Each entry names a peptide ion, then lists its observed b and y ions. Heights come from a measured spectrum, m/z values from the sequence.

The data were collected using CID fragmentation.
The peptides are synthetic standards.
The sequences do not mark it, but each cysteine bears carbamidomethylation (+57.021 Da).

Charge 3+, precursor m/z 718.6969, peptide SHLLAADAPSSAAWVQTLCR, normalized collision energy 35
225.098 2 b2
226.137 2 b4++
275.144 1 y4++
297.174 1 b6++
335.150 41 y2
338.182 4 b3
339.174 4 y5++
388.708 3 y6++
390.206 1 b8++
448.234 28 y3
451.266 3 b4
481.747 17 y7++
482.248 17 b10++
517.266 10 y8++
522.303 5 b5
549.281 51 y4
552.785 20 y9++
561.283 33 b12++
593.341 5 b6
596.801 56 b13++
677.340 68 y5
688.343 13 y12++
689.841 100 b14++
708.367 7 b7
723.862 1 y13++
739.375 86 b15++
776.408 46 y6
779.405 9 b8
781.375 5 y14++
803.405 73 b16++
852.412 4 y16++
853.928 44 b17++
908.954 5 y17++
910.471 78 b18++
962.488 41 y7
963.489 27 b10
965.496 7 y18++
990.486 52 b19++
1033.525 15 y8
1050.521 2 b11
1104.562 2 y9
1121.559 8 b12
1191.594 3 y10
1192.596 16 b13
1278.626 1 y11
1375.679 1 y12
1378.675 3 b14
1446.716 1 y13
1477.743 1 b15

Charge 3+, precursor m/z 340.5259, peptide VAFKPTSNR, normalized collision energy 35
171.113 47 b2
223.642 1 b4++
239.124 1 y4++
287.651 2 y5++
289.162 1 y2
318.181 1 b3
322.692 1 b6++
423.229 1 b8++
425.233 96 y7++
446.276 1 b4
460.751 100 y8++
477.242 1 y4
543.329 1 b5
574.294 56 y5
644.377 1 b6
702.389 1 y6
731.409 1 b7

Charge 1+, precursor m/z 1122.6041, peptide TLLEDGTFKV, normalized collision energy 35
328.223 2 b3
393.250 9 y3
457.266 6 b4
494.297 7 y4
551.319 100 y5
572.293 14 b5
629.314 6 b6
666.346 57 y6
730.362 30 b7
795.388 28 y7
877.430 31 b8
908.472 48 y8
1005.525 22 b9
1021.556 6 y9

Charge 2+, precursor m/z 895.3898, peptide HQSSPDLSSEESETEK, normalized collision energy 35
266.125 11 b2
276.155 1 y2
353.157 3 b3
377.203 8 y3
440.189 8 b4
470.212 1 b9++
506.246 2 y4
513.217 1 y9++
534.733 1 b10++
537.242 1 b5
593.278 22 y5
599.255 1 b11++
627.273 2 y11++
652.269 24 b6
675.799 7 y12++
707.292 1 b13++
719.315 3 y13++
722.320 15 y6
765.353 16 b7
822.337 3 b15++
826.860 23 y15++
851.363 9 y7
852.385 13 b8
938.395 19 y8
939.417 9 b9
1025.427 35 y9
1068.459 8 b10
1138.511 44 y10
1197.502 16 b11
1253.538 7 y11
1284.534 4 b12
1350.591 71 y12
1413.576 12 b13
1437.623 29 y13
1514.624 5 b14
1524.655 100 y14
1643.667 9 b15
1652.713 4 y15

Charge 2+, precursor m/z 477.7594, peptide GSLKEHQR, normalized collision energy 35
145.061 1 b2
175.119 18 y1
258.145 11 b3
285.143 5 y4++
303.178 22 y2
349.191 34 y5++
386.240 7 b4
390.704 11 b7++
405.733 47 y6++
440.236 63 y3
449.249 82 y7++
515.282 17 b5
569.279 100 y4
652.341 18 b6
697.374 39 y5
780.400 22 b7
810.458 5 y6
897.490 1 y7

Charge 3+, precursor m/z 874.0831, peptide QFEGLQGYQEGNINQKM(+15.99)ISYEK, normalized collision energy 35
276.134 2 b2
276.155 2 y2
320.171 1 y5++
405.177 1 b3
439.219 1 y3
457.736 2 y7++
462.198 1 b4
521.766 1 y8++
526.251 4 y4
575.282 3 b5
578.787 4 y9++
635.329 4 y10++
639.335 2 y5
692.350 2 y11++
703.341 4 b6
720.861 15 y12++
760.362 1 b7
785.383 11 y13++
786.370 5 y6
849.412 19 y14++
914.465 2 y7
923.426 1 b8
930.943 10 y15++
959.454 100 y16++
991.457 2 b17++
1023.483 60 y17++
1042.524 3 y8
1051.484 1 b9
1080.026 10 y18++
1091.515 1 b19++
1108.536 34 y19++
1156.567 4 y9
1173.047 39 b20++
1173.057 39 y20++
1180.527 1 b10
1237.548 3 b11
1237.568 3 b21++
1246.592 4 y21++
1269.651 2 y10
1351.591 1 b12
1383.694 1 y11
1440.715 1 y12
1464.675 1 b13
1569.758 1 y13

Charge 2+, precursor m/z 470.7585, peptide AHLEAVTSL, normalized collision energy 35
132.102 1 y1
209.103 1 b2
219.134 34 y2
226.119 1 b4++
261.637 1 b5++
311.171 1 b6++
320.182 54 y3
322.187 1 b3
361.695 3 b7++
405.211 13 b8++
419.250 5 y4
435.240 1 y8++
451.230 4 b4
490.287 3 y5
522.267 8 b5
619.330 1 y6
621.336 100 b6
722.383 58 b7
732.414 1 y7
809.415 30 b8
869.473 1 y8

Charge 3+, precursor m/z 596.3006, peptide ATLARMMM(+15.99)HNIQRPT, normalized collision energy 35
173.092 1 b2
187.113 1 y3++
217.118 9 y2
251.143 1 y4++
257.161 1 b5++
286.176 1 b3
307.685 1 y5++
357.213 2 b4
364.706 4 y6++
373.219 10 y3
388.201 4 b7++
433.236 21 y7++
461.719 5 b8++
501.278 40 y4
513.314 6 b5
530.248 21 b9++
572.273 21 y9++
587.270 100 b10++
614.362 53 y5
637.794 4 y10++
643.812 33 b11++
707.841 11 b12++
715.844 13 y11++
728.405 50 y6
751.363 33 y12++
775.395 20 b7
785.892 15 b13++
807.905 47 y13++
834.418 17 b14++
858.429 12 y14++
865.464 13 y7
922.431 19 b8
1012.499 1 y8
1059.490 3 b9
1143.540 1 y9
1173.533 1 b10